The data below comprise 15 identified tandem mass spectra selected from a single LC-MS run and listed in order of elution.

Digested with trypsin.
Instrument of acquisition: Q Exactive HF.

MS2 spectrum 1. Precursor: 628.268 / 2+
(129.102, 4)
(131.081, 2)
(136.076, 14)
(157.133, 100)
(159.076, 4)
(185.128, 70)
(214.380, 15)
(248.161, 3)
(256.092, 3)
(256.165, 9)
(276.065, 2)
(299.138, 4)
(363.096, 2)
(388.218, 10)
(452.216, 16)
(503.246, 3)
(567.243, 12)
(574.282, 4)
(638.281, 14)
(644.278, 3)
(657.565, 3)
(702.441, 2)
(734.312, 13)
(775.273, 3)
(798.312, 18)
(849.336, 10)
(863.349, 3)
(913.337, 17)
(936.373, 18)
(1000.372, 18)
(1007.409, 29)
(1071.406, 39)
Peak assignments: y2 +TK = 248.161; y4 +GM[+15.9949] = 452.216; y5 +D = 567.243; y6 +A = 638.281; y7 +C[+57.0215] = 798.312; y8 +D = 913.337; y9 +S = 1000.372; y10 +A = 1071.406; b2 +AI = 185.128; b3 +A = 256.165; y1-18 = 129.102; y4-64 = 388.218; y5-64 = 503.246; y6-64 = 574.282; y7-64 = 734.312; y8-64 = 849.336; y9-64 = 936.373; y10-64 = 1007.409; a2 = 157.133; internal-AS-28 = 131.081; internal-AS = 159.076; internal-DC[+57.0215] = 276.065; internal-SDC[+57.0215] = 363.096
Best candidate: AIASDC[+57.0215]ADGM[+15.9949]TK (confidence 99%)
Molecular formula: C48H82N14O21S2

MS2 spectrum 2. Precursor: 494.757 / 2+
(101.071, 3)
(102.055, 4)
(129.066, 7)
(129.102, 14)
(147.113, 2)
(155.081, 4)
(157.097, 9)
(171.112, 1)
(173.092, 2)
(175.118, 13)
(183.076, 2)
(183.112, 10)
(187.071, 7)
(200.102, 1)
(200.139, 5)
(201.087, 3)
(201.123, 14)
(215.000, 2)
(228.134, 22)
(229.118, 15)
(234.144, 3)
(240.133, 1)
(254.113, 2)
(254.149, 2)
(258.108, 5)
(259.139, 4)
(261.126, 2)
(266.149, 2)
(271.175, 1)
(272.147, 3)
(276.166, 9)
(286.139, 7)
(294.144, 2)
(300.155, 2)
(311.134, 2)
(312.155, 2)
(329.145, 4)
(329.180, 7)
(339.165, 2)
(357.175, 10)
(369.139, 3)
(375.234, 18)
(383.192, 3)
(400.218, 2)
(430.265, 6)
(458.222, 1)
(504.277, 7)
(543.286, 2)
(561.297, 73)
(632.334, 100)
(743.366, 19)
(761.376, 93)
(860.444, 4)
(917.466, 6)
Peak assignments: y1 +R = 175.118; y2 +T = 276.166; y3 +V = 375.234; y4 +E = 504.277; y5 +G = 561.297; y6 +A = 632.334; y7 +E = 761.376; y8 +V = 860.444; y9 +G = 917.466; b2 +AG = 129.066; b3 +V = 228.134; b4 +E = 357.175; y2-17 = 259.139; y5-18 = 543.286; y5-18(2+) = 272.147; y7-18 = 743.366; b4-18 = 339.165; a2 = 101.071; a3 = 200.139; a4 = 329.180; internal-GV-28 = 129.102; internal-GV = 157.097; internal-EA-28 = 173.092; internal-EA-18 = 183.076; internal-VT-18 = 183.112; internal-GE = 187.071; internal-EA = 201.087; internal-VT = 201.123; internal-VE = 229.118; internal-EAG = 258.108; internal-GVE = 286.139; internal-VEA = 300.155; imm E = 102.055
Best candidate: AGVEAGEVTR (confidence 99%)
Molecular formula: C40H69N13O16

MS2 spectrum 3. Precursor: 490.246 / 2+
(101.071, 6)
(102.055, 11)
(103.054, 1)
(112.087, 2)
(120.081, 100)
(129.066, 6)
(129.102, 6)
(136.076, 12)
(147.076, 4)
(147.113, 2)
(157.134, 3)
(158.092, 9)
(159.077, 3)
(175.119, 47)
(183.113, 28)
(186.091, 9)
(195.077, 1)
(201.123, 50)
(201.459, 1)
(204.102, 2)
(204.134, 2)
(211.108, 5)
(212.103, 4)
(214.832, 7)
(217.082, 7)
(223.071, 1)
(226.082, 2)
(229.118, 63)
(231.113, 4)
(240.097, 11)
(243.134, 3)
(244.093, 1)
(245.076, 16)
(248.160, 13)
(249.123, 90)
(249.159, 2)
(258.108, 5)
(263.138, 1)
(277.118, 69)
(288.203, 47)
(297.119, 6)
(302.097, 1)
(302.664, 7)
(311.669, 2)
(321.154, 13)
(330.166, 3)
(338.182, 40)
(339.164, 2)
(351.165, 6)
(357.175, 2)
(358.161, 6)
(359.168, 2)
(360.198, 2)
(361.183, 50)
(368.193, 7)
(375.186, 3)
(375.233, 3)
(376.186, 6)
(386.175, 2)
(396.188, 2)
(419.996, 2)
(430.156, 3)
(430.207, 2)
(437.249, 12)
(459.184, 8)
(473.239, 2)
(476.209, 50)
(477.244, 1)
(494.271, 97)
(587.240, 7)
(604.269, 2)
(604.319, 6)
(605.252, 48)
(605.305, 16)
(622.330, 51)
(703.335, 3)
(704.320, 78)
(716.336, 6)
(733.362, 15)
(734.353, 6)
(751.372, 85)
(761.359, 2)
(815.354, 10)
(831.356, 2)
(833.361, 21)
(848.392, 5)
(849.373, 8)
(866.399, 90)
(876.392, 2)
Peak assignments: y1 +R = 175.119; y2 +Y = 338.182; y3 +V = 437.249; y4 +G = 494.271; y5 +Q = 622.330; y5(2+) = 311.669; y6 +E = 751.372; y6(2+) = 376.186; y7 +D = 866.399; b2 +LD = 229.118; b3 +E = 358.161; y1-17 = 158.092; y2-17 = 321.154; y4-17 = 477.244; y5-17 = 605.305; y6-18 = 733.362; y6-17 = 734.353; y7-18 = 848.392; y7-17 = 849.373; b2-18 = 211.108; a2 = 201.123; a3 = 330.166; internal-DE-28 = 217.082; internal-EQ-18 = 240.097; internal-DE = 245.076; internal-EQ = 258.108; internal-VY = 263.138; internal-DEQG = 430.156; imm Q = 101.071; imm E = 102.055; imm R-17 = 112.087; imm Y = 136.076
Best candidate: LDEQGVYR (confidence 99%)
Molecular formula: C42H66N12O15

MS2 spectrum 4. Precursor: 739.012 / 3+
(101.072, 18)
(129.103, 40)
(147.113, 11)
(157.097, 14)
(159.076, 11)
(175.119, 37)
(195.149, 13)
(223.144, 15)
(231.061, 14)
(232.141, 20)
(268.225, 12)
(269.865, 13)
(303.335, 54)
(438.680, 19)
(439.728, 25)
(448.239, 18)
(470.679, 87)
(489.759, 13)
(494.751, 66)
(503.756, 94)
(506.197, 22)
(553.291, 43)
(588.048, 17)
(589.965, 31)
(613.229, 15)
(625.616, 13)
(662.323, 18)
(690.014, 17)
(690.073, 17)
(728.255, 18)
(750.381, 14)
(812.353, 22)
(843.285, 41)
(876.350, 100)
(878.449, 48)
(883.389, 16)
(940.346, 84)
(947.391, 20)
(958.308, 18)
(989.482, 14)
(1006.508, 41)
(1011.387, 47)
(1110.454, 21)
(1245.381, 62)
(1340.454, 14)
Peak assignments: y1 +R = 175.119; y2 +G = 232.141; y8 = 940.346; y8(2+) = 470.679; y9 +A = 1011.387; y9(2+) = 506.197; y10 +V = 1110.454; b10 = 878.449; b10(2+) = 439.728; b11 +Q = 1006.508; b11(2+) = 503.756; b12(2+) +V = 553.291; y8-64 = 876.350; y8-64(2+) = 438.680; y9-64 = 947.391; b7-17 = 662.323; b11-17 = 989.482; b11-18(2+) = 494.751; a1 = 101.072
Best candidate: QALSHAAAGAQVVAPSDM[+15.9949]M[+15.9949]DGR (confidence 90%)
Molecular formula: C89H147N29O33S2

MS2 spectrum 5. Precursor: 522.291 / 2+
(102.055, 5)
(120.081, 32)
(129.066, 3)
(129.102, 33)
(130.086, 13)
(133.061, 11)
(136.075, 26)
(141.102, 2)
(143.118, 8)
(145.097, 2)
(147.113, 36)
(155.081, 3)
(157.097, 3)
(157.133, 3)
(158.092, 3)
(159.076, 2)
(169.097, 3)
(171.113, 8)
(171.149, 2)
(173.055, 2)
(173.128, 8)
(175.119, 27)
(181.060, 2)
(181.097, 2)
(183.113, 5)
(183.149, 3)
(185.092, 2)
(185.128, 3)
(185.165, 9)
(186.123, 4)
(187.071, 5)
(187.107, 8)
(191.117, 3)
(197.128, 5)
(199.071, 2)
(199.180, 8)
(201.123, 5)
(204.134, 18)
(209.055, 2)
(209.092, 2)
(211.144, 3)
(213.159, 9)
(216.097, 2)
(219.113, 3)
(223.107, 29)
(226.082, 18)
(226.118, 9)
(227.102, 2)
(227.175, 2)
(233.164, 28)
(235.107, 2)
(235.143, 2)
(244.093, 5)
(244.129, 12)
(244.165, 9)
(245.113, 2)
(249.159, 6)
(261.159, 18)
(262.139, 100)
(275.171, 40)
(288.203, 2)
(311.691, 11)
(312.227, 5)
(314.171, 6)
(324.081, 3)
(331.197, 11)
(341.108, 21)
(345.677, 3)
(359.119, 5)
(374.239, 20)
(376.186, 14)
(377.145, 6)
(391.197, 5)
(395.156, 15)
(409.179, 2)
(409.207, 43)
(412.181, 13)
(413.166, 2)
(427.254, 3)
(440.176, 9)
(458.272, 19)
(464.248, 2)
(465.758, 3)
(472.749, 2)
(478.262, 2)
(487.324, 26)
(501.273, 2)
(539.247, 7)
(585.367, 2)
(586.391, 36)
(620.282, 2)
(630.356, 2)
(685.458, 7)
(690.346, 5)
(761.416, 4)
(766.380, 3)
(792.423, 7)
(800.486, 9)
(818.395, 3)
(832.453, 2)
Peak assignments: y1 +K = 147.113; y2 +G = 204.134; y3 +A = 275.171; y4 +V = 374.239; y5 +L = 487.324; y5(2+) = 244.165; y6 +V = 586.391; y7 +V = 685.458; y8 +D = 800.486; b2 +EN = 244.093; b3 +D = 359.119; y1-18 = 129.102; y1-17 = 130.086; y2-18 = 186.123; y2-17 = 187.107; b2-18 = 226.082; b3-18 = 341.108; b4-18 = 440.176; b5-18 = 539.247; a1 = 102.055; a2 = 216.097; internal-VVL = 312.227; internal-DVV = 314.171; internal-DVVL = 427.254
Best candidate: ENDVVLVAGK (confidence 99%)
Molecular formula: C45H78N12O16

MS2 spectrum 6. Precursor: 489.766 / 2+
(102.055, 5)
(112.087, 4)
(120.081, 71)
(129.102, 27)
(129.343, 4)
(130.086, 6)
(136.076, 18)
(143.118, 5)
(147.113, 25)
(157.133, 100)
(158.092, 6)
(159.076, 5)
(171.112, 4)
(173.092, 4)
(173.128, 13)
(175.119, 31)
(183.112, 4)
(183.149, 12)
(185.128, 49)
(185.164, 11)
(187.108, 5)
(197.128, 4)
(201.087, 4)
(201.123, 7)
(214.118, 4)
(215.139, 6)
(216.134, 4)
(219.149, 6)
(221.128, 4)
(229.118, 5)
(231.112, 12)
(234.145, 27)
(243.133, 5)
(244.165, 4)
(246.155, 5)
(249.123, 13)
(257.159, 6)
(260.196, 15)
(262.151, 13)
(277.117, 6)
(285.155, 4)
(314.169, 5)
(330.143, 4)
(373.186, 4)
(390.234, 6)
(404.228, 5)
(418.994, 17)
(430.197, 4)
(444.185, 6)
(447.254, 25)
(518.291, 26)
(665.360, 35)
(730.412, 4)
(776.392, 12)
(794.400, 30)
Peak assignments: y1 +K = 147.113; y2 +S = 234.145; y4 +GV = 390.234; y5 +G = 447.254; y6 +A = 518.291; y7 +F = 665.360; y8 +E = 794.400; b2 +AL = 185.128; b3 +E = 314.169; y1-18 = 129.102; y1-17 = 130.086; y2-18 = 216.134; y8-18 = 776.392; a2 = 157.133; internal-VS = 187.108; internal-GGV = 214.118; internal-LE-28 = 215.139; internal-LE = 243.133; internal-EF-28 = 249.123; internal-EF = 277.117; internal-AGGV = 285.155; imm E = 102.055; imm F = 120.081
Best candidate: ALEFAGGVSK (confidence 99%)
Molecular formula: C44H71N11O14

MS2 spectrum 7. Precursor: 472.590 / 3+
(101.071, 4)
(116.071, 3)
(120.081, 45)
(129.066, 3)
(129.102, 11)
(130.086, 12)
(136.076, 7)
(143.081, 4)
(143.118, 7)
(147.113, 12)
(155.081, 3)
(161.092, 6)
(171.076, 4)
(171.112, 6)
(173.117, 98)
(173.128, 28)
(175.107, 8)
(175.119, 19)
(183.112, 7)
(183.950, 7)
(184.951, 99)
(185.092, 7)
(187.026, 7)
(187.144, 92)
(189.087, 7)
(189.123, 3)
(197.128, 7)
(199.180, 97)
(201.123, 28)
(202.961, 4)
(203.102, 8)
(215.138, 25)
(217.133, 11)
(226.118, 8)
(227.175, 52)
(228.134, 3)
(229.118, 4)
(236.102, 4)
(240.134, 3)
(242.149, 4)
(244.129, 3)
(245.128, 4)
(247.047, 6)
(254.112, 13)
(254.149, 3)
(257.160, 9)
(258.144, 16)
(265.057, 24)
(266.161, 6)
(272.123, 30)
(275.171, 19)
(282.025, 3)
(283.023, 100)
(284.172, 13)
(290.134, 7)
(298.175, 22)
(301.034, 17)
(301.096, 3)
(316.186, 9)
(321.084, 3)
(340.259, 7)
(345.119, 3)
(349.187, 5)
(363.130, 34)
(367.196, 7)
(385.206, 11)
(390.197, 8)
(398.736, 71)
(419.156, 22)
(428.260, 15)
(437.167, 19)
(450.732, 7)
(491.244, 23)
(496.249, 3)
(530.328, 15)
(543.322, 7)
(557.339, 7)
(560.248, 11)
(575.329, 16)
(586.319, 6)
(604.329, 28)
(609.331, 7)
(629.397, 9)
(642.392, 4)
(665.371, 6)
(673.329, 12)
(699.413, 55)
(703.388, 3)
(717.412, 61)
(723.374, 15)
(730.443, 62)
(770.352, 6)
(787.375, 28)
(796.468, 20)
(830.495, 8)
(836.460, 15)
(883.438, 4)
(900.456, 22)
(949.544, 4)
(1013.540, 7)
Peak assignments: y1 +K = 147.113; y2 +H = 284.172; y4 +M[+15.9949]E = 560.248; y5 +L = 673.329; y6 +N = 787.375; y7 +L = 900.456; y7(2+) = 450.732; y8 +L = 1013.540; b2 +IS = 201.123; b6 = 629.397; y1-18 = 129.102; y1-17 = 130.086; y2-18 = 266.161; y4-64 = 496.249; y5-64 = 609.331; y6-64 = 723.374; y6-17 = 770.352; y7-64 = 836.460; y7-17 = 883.438; y8-64 = 949.544; b2-18 = 183.112; b4-18 = 385.206; a2 = 173.128
Best candidate: ISTTLLNLM[+15.9949]EHK (confidence 90%)
Molecular formula: C61H106N16O20S

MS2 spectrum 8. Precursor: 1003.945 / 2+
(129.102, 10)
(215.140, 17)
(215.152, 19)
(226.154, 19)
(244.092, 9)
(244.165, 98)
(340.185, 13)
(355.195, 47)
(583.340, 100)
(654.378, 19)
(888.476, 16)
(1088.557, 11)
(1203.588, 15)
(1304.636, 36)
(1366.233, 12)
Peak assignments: y2 +PK = 244.165; y5 +PLE = 583.340; y6 +A = 654.378; y8 +SF = 888.476; y10 +AE = 1088.557; y11 +D = 1203.588; y12 +T = 1304.636; b3 +GDA = 244.092; y1-18 = 129.102; y2-18 = 226.154; y3-18 = 355.195; internal-PLE = 340.185
Best candidate: GDASDEQTDAESFAPLEPK (confidence 90%)
Molecular formula: C84H127N21O36

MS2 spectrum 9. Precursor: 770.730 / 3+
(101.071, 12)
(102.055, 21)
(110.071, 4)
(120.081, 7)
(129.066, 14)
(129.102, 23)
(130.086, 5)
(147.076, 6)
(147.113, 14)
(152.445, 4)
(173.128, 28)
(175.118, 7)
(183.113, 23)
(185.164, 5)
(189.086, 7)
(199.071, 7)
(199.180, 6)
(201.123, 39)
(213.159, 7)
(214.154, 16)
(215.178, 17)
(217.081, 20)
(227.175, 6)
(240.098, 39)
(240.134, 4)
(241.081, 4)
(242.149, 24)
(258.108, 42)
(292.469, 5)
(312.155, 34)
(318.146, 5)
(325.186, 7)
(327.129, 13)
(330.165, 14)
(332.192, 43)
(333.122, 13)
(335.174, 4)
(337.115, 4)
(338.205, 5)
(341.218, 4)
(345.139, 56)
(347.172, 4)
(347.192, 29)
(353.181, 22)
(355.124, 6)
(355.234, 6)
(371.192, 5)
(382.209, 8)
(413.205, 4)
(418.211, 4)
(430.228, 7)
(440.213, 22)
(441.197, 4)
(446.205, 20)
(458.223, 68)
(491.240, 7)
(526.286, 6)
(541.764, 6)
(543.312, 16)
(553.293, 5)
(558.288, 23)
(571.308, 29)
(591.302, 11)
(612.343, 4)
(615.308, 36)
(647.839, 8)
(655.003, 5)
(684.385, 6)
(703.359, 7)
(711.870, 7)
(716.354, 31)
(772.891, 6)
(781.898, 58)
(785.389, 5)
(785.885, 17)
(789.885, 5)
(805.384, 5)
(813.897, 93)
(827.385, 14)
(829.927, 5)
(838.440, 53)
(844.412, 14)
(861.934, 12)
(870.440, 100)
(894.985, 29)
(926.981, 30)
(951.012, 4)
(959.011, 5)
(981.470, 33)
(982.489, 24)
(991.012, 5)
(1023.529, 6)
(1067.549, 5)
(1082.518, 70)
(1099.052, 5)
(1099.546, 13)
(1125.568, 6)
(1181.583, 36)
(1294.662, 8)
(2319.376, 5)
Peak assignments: y1 +K = 147.113; y3 +GQ = 332.192; y5 +PE = 558.288; y6 +G = 615.308; y7 +T = 716.354; y8 +Q = 844.412; y9 +H = 981.470; y9(2+) = 491.240; y10 +T = 1082.518; y10(2+) = 541.764; y11 +V = 1181.583; y11(2+) = 591.302; y12 +L = 1294.662; y12(2+) = 647.839; y13(2+) +Q = 711.870; y14(2+) +M[+15.9949] = 785.389; y15(2+) +G = 813.897; y16(2+) +L = 870.440; y17(2+) +I = 926.981; y18(2+) +Q = 991.012; y20(2+) +SE = 1099.052; b2 +LS = 201.123; b3 +E = 330.165; b4 +Q = 458.223; b5 +I = 571.308; b6 +L = 684.385; y1-18 = 129.102; y1-17 = 130.086; y8-17 = 827.385; y13-17(2+) = 703.359; y15-64(2+) = 781.898; y15-17(2+) = 805.384; y16-64(2+) = 838.440; y16-17(2+) = 861.934; y17-64(2+) = 894.985; y18-64(2+) = 959.011; y18-17(2+) = 982.489; b2-18 = 183.113; b3-18 = 312.155; b4-18 = 440.213; b4-17 = 441.197; b5-18 = 553.293; a2 = 173.128; a4 = 430.228; a5 = 543.312; internal-LV-28 = 185.164; internal-SE-28 = 189.086; internal-SE-18 = 199.071; internal-IL-28 = 199.180; internal-LV = 213.159; internal-QI-28 = 214.154; internal-SE = 217.081; internal-IL = 227.175; internal-EQ-18 = 240.098; internal-QI = 242.149; internal-EQ = 258.108; internal-LGM[+15.9949] = 318.146; internal-SEQ-18 = 327.129; internal-GM[+15.9949]Q = 333.122; internal-QLV = 341.218; internal-SEQ = 345.139; internal-EQI-18 = 353.181; internal-QIL = 355.234; internal-EQI = 371.192; internal-LGM[+15.9949]Q = 446.205; imm Q = 101.071; imm E = 102.055; imm H = 110.071
Best candidate: LSEQILGM[+15.9949]QLVTHQTGPEGQK (confidence 99%)
Molecular formula: C98H164N28O34S

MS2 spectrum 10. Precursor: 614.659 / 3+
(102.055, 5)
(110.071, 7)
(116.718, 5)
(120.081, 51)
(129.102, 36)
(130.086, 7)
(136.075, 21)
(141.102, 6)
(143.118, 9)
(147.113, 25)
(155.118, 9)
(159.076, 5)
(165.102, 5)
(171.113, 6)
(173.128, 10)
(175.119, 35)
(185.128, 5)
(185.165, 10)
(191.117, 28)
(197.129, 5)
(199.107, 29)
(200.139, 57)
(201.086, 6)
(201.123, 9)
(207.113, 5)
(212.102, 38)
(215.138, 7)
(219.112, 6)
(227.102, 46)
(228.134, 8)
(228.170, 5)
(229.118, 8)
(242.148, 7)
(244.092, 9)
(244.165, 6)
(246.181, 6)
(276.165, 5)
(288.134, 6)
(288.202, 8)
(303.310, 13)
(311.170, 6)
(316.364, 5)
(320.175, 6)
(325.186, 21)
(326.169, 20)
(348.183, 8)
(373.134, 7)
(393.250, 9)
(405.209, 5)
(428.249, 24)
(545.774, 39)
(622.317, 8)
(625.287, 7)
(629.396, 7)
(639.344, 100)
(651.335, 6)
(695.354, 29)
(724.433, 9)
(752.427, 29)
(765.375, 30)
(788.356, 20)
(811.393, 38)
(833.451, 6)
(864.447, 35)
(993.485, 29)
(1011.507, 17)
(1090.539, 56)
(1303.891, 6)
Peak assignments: y1 +K = 147.113; y2 +V = 246.181; y3 +F = 393.250; y3(2+) = 197.129; y5 +EE = 651.335; y5(2+) = 326.169; y6 +N = 765.375; y7 +V = 864.447; y8 +E = 993.485; y9 +P = 1090.539; y9(2+) = 545.774; b2 +KV = 228.170; b4 +EA = 428.249; b6 +PN = 639.344; b6(2+) = 320.175; b7 +L = 752.427; y1-18 = 129.102; y1-17 = 130.086; b6-17 = 622.317; b6-18(2+) = 311.170; a7 = 724.433; internal-PE-28 = 199.107; internal-NL-28 = 200.139; internal-EA = 201.086; internal-VE-28 = 201.123; internal-PN = 212.102; internal-PE = 227.102; internal-NL = 228.134; internal-VE = 229.118; internal-NE = 244.092; internal-PNL = 325.186; internal-NEE = 373.134; imm E = 102.055; imm F = 120.081
Best candidate: KVEAPNLPEVNEEFVK (confidence 99%)
Molecular formula: C83H132N20O27

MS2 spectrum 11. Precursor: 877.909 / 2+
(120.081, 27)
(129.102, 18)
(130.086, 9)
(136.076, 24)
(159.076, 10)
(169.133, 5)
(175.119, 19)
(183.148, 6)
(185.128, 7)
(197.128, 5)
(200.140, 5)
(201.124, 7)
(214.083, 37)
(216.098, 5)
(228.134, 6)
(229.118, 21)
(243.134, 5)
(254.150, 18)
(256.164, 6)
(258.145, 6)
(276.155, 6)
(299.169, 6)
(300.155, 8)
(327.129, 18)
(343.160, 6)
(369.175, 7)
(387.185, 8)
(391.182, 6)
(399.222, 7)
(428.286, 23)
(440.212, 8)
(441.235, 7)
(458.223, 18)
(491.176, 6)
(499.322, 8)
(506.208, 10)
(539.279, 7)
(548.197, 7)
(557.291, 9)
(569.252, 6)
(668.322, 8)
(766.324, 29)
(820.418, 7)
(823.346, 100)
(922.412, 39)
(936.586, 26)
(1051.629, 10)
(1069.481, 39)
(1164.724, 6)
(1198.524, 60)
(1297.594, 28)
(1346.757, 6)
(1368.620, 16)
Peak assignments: y2 +EK = 276.155; y3 +D = 391.182; y4 +D = 506.208; y6 +PY = 766.324; y7 +G = 823.346; y8 +V = 922.412; y9 +F = 1069.481; y10 +E = 1198.524; y11 +V = 1297.594; y12 +A = 1368.620; b2 +GT = 159.076; b4 +LD = 387.185; b5 +A = 458.223; b6 +V = 557.291; y1-18 = 129.102; y1-17 = 130.086; y2-18 = 258.145; b3-18 = 254.150; b4-18 = 369.175; b5-18 = 440.212; b6-18 = 539.279; b7-18 = 668.322; internal-LD-28 = 201.124; internal-LD = 229.118; internal-LDA = 300.155; internal-LDAV = 399.222; internal-PYDD = 491.176; imm F = 120.081; imm Y = 136.076
Best candidate: GTLDAVEFVGPYDDEK (confidence 99%)
Molecular formula: C78H115N17O29

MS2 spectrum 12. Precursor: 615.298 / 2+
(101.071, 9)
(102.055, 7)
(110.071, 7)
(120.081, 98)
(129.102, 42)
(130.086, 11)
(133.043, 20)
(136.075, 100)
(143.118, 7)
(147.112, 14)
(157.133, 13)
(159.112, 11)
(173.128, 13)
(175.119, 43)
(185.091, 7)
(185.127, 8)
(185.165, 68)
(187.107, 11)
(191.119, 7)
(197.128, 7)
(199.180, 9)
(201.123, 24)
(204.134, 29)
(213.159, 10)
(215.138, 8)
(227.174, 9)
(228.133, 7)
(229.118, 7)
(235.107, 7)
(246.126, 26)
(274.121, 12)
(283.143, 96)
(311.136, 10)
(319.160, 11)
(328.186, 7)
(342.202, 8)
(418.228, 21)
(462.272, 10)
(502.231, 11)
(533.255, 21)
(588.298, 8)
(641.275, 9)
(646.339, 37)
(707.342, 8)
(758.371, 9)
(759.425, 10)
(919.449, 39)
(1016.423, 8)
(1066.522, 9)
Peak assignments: y1 +K = 147.112; y2 +G = 204.134; y3 +D = 319.160; y4 +V = 418.228; y5 +D = 533.255; y6 +L = 646.339; y7 +L = 759.425; y8 +C[+57.0215] = 919.449; y9 +F = 1066.522; b2 +YF = 311.136; y1-18 = 129.102; y1-17 = 130.086; y2-17 = 187.107; a2 = 283.143; internal-LL-28 = 199.180; internal-LD-28 = 201.123; internal-LL = 227.174; internal-LD = 229.118; internal-C[+57.0215]L-28 = 246.126; internal-C[+57.0215]L = 274.121; internal-LDV = 328.186; internal-LLD = 342.202; internal-C[+57.0215]LLD = 502.231; imm F = 120.081; imm C(cam) = 133.043; imm Y = 136.075
Best candidate: YFC[+57.0215]LLDVDGK (confidence 99%)
Molecular formula: C56H84N12O17S

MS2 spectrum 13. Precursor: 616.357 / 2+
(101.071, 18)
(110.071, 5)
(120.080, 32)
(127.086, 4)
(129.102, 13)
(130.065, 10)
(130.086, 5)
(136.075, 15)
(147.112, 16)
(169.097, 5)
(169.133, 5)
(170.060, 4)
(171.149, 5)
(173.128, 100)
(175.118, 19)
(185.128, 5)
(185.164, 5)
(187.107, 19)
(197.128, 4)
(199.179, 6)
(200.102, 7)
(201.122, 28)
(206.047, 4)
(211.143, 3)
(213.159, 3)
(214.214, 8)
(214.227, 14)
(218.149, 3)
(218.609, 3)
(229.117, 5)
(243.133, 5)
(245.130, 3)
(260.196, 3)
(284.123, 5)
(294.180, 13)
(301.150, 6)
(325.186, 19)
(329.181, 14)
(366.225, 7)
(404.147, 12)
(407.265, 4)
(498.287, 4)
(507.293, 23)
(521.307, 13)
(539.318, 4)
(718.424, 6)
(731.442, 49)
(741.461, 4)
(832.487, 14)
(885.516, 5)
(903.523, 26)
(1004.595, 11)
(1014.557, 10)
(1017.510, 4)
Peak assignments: y1 +K = 147.112; y2 +F = 294.180; y3 +L = 407.265; y4 +N = 521.307; y6 +PL = 731.442; y6(2+) = 366.225; y7 +T = 832.487; y8 +A = 903.523; b2 +SI = 201.122; b3 +Q = 329.181; y1-18 = 129.102; y1-17 = 130.086; y8-18 = 885.516; y9-17 = 1014.557; y9-18(2+) = 507.293; a2 = 173.128; internal-QA = 200.102; internal-PL = 211.143; internal-QAT = 301.150; internal-PLN = 325.186; imm Q = 101.071; imm F = 120.080
Best candidate: SIQATPLNLFK (confidence 99%)
Molecular formula: C57H94N14O16

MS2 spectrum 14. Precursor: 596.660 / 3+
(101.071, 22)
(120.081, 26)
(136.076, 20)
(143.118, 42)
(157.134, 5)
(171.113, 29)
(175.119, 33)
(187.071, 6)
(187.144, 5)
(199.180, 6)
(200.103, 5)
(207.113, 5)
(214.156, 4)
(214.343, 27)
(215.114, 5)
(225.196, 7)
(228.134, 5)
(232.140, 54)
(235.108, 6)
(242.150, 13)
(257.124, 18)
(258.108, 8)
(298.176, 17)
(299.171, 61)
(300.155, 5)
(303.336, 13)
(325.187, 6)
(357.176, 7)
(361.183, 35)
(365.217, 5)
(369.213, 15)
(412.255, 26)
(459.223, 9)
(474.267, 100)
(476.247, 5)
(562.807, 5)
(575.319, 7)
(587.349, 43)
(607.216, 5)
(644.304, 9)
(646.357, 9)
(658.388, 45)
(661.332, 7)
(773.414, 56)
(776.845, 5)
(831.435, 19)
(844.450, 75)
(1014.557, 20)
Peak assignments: y1 +R = 175.119; y2 +G = 232.140; y3 +E = 361.183; y4 +L = 474.267; y5 +I = 587.349; y6 +A = 658.388; y7 +D = 773.414; y8 +A = 844.450; y10 +GI = 1014.557; b2 +AV = 171.113; b3 +Q = 299.171; b4 +L = 412.255; b5 +Y = 575.319; b6 +A = 646.357; b8 +QG = 831.435; y2-17 = 215.114; y11-18(2+) = 562.807; a2 = 143.118; internal-AD = 187.071; internal-AQ = 200.103; internal-YA-28 = 207.113; internal-QL-28 = 214.156; internal-VQ = 228.134; internal-YA = 235.108; internal-QL = 242.150; internal-AQG = 257.124; internal-ADA = 258.108; internal-IAD = 300.155; internal-GIAD = 357.176; internal-QLYA = 476.247; imm Q = 101.071; imm Y = 136.076
Best candidate: AVQLYAQGIADAILEGR (confidence 99%)
Molecular formula: C79H130N22O25

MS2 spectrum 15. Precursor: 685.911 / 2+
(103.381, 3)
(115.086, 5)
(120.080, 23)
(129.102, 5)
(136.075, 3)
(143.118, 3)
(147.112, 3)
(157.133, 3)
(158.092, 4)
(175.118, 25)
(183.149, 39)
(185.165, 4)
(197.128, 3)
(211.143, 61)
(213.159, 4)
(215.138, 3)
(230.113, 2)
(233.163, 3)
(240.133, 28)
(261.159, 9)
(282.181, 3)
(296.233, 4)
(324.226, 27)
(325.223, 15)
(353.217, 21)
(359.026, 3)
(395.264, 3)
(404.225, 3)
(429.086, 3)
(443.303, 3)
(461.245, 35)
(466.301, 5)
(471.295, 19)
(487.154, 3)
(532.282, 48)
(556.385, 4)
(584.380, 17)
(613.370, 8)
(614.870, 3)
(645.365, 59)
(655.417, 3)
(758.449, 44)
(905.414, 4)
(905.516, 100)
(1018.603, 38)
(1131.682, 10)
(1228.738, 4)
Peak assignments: y1 +R = 175.118; y4 +TGA = 404.225; y5 +G = 461.245; y6 +A = 532.282; y7 +I = 645.365; y8 +L = 758.449; y9 +F = 905.516; y10 +I = 1018.603; y11 +L = 1131.682; y12 +P = 1228.738; y12(2+) = 614.870; b3 +AAP = 240.133; b4 +L = 353.217; b5 +I = 466.301; b6 +F = 613.370; y1-17 = 158.092; a2 = 115.086; a4 = 325.223; internal-PL-28 = 183.149; internal-PL = 211.143; internal-AGT = 230.113; internal-IF-28 = 233.163; internal-IF = 261.159; internal-APL = 282.181; internal-PLI = 324.226; internal-APLI = 395.264; internal-PLIF = 471.295; internal-PLIFL = 584.380; imm F = 120.080
Best candidate: AAPLIFLIAGTGAR (confidence 99%)
Molecular formula: C64H107N17O16